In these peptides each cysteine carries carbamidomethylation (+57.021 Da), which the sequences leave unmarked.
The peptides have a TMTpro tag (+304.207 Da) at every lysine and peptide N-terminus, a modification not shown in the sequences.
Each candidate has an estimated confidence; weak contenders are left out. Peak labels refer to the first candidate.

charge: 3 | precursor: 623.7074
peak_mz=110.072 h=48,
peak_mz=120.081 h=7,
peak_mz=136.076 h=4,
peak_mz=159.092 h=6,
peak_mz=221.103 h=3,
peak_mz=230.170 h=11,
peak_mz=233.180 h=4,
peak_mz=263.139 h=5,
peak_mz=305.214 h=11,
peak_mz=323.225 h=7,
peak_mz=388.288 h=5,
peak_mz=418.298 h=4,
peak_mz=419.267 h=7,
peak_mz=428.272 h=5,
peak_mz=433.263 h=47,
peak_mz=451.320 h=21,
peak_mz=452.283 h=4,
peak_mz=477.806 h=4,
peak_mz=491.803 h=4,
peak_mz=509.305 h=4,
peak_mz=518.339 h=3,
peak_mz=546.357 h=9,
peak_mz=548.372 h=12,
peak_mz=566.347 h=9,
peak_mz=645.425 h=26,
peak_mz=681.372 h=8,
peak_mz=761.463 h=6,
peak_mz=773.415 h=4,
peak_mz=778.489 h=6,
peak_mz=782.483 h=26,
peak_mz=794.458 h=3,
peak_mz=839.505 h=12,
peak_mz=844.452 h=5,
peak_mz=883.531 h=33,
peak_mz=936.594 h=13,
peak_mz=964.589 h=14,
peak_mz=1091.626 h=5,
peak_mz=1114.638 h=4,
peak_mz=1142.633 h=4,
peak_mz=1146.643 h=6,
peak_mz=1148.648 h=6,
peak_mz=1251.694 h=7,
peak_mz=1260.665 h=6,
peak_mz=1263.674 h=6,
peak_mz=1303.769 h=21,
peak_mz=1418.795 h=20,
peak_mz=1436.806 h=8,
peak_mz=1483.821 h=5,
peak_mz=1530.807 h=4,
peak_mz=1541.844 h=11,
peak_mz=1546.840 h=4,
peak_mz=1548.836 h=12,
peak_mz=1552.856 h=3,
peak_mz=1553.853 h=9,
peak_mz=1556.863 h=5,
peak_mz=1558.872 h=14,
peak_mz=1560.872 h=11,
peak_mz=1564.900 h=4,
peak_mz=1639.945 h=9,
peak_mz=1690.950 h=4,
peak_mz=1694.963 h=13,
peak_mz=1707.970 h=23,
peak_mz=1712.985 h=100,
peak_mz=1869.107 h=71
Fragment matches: y(1) = 451.320, y(2) = 566.347, y(3) = 681.372, y(4) = 794.458, y(7) = 1091.626, b(1) = 452.283, b(2) = 509.305, b(4) = 778.489, b(9) = 1303.769, b(10) = 1418.795, b(4)-NH3 = 761.463, precursor = 1869.107, immonium F = 120.081, intact tag = 305.214
Putative peptide: FGIRPSLLDDK (confidence 0.90)
Mods: only the fixed ones
Theoretical neutral mass: 1868.1017 Da
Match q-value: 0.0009
Source protein: Acetyl-coenzyme A synthetase (LOC103052928, A0A9F5MVD7)
Location: 463-473
Taxon: Python bivittatus
Termini: one end was not made by the enzyme
Residues the ladder does not order: I3-R4, P5-L7

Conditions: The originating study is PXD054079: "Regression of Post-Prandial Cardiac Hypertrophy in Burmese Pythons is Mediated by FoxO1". The material is from Python bivittatus. Sample conditions: material: heart ventricle tissue; mixed: pooled feeding timepoints (TMT multiplex). The digest was prepared with trypsin. Run on Q Exactive HF-X. Fragment peaks have been charge-reduced to 1+ wherever their charge could be determined.